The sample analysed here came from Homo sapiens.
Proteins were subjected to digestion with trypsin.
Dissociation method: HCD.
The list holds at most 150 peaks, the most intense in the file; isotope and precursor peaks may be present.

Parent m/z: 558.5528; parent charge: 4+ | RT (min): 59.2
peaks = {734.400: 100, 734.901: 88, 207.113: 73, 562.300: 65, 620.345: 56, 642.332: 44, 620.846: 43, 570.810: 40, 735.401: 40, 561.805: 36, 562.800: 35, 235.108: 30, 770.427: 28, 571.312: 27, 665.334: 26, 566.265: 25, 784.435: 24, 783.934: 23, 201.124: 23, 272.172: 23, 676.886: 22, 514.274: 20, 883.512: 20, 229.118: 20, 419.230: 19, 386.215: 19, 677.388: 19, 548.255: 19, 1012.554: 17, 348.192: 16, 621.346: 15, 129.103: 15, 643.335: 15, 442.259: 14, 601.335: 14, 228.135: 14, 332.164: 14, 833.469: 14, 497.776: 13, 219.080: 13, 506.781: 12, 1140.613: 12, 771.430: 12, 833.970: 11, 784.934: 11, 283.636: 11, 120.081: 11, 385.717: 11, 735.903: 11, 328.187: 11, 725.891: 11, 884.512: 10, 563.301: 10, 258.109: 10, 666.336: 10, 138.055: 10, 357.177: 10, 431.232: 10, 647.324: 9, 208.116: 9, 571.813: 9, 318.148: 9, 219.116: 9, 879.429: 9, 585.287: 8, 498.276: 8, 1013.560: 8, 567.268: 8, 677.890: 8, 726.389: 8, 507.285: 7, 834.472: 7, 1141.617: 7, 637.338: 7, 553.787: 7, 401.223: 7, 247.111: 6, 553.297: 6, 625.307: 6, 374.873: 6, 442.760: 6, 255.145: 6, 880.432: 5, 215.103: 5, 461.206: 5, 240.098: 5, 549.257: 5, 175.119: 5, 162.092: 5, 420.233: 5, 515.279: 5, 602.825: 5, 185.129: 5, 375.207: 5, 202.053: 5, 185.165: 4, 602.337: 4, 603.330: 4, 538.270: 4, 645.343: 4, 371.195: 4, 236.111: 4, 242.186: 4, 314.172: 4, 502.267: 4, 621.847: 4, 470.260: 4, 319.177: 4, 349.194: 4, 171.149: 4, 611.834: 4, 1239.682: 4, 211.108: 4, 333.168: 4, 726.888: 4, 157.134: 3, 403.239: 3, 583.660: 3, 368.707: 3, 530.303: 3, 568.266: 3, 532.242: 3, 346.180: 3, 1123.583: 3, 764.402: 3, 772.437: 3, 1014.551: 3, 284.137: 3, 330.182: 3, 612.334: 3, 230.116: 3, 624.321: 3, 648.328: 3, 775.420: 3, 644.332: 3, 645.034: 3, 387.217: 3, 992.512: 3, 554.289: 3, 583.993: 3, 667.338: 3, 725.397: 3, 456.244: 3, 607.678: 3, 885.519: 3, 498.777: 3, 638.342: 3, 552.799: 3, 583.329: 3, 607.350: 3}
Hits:
* SFLAM[+15.9949]VVDIVQELKQQNPR, very strong, 99%
Mods: oxidation on M5; Chemical formula: C98H163N27O30S; Calculated mass: 2230.1780 Da; Protein match: Pyridoxal kinase (PDXK, O00764)
Peaks accounted for: 734.400 -> y12^2, 734.901 -> y12^2+i, 207.113 -> a2, 562.300 -> y9-NH3^2, 620.345 -> y10^2, 642.332 -> y5, 620.846 -> y10^2+i, 570.810 -> y9^2, 735.401 -> y12^2+2i, 561.805 -> y9-H2O^2, 562.800 -> y9-NH3^2+i, 235.108 -> b2, 770.427 -> y6, 571.312 -> y9^2+i, 665.334 -> b6, 566.265 -> b5, 784.435 -> y13^2+i, 783.934 -> y13^2, 201.124 -> internal DI-CO, 272.172 -> y2, 676.886 -> y11^2, 514.274 -> y4, 883.512 -> y7, 229.118 -> internal DI, 419.230 -> b4, 386.215 -> y3, 677.388 -> y11^2+i, 548.255 -> b5-H2O, 1012.554 -> y8, 348.192 -> b3, 621.346 -> y10^2+2i, 643.335 -> y5+i, 442.259 -> y7^2, 601.335 -> b6-CH4SO, 228.135 -> internal VQ, 332.164 -> internal LAM[+15.9949], 833.469 -> y14^2, 497.776 -> y8-H2O^2, 219.080 -> internal AM[+15.9949], 506.781 -> y8^2, 1140.613 -> y9, 771.430 -> y6+i, 833.970 -> y14^2+i, 784.934 -> y13^2+2i, 120.081 -> F immonium, 385.717 -> y6^2, 735.903 -> y12^2+3i, 328.187 -> internal VDI, 725.891 -> y12-NH3^2, 884.512 -> y7+i, 563.301 -> y9-NH3^2+2i, 258.109 -> internal QE, 666.336 -> b6+i, 357.177 -> internal VQE, 431.232 -> internal LAM[+15.9949]V, 647.324 -> b6-H2O, 208.116 -> a2+i, 571.813 -> y9^2+2i, 318.148 -> internal AM[+15.9949]V, 219.116 -> internal M[+15.9949]V-CO, 879.429 -> b8, 498.276 -> y8-H2O^2+i, 1013.560 -> y8+i, 567.268 -> b5+i, 677.890 -> y11^2+2i, 726.389 -> y12-NH3^2+i, 507.285 -> y8^2+i, 834.472 -> y14^2+2i, 1141.617 -> y9+i, 637.338 -> a6, 401.223 -> b4-H2O, 247.111 -> internal M[+15.9949]V, 625.307 -> y5-NH3, 442.760 -> y7^2+i, 255.145 -> y2-NH3, 880.432 -> b8+i, 215.103 -> internal VD, 461.206 -> internal M[+15.9949]VVD, 240.098 -> internal QE-H2O, 549.257 -> b5-H2O+i, 175.119 -> y1, 420.233 -> b4+i, 515.279 -> y4+i, 185.129 -> internal LA, 602.337 -> b6-CH4SO+i, 538.270 -> a5, 371.195 -> internal QEL, 236.111 -> b2+i, 242.186 -> internal LK, 314.172 -> internal VVD, 502.267 -> b5-CH4SO, 621.847 -> y10^2+3i, 470.260 -> internal IVQE, 349.194 -> b3+i, 611.834 -> y10-NH3^2, 1239.682 -> y10, 333.168 -> internal LAM[+15.9949]+i, 726.888 -> y12-NH3^2+2i, 157.134 -> internal LA-CO, 568.266 -> b5+2i, 346.180 -> internal M[+15.9949]VV, 1123.583 -> y9-NH3, 764.402 -> b7, 772.437 -> y6+2i, 330.182 -> b3-H2O, 612.334 -> y10-NH3^2+i, 230.116 -> internal QE-CO, 648.328 -> b6-H2O+i, 775.420 -> y13-NH3^2, 644.332 -> y5+2i, 387.217 -> y3+i, 992.512 -> b9, 667.338 -> b6+2i, 725.397 -> y12-H2O^2, 456.244 -> internal DIVQ, 885.519 -> y7+2i, 498.777 -> y8-H2O^2+2i, 638.342 -> a6+i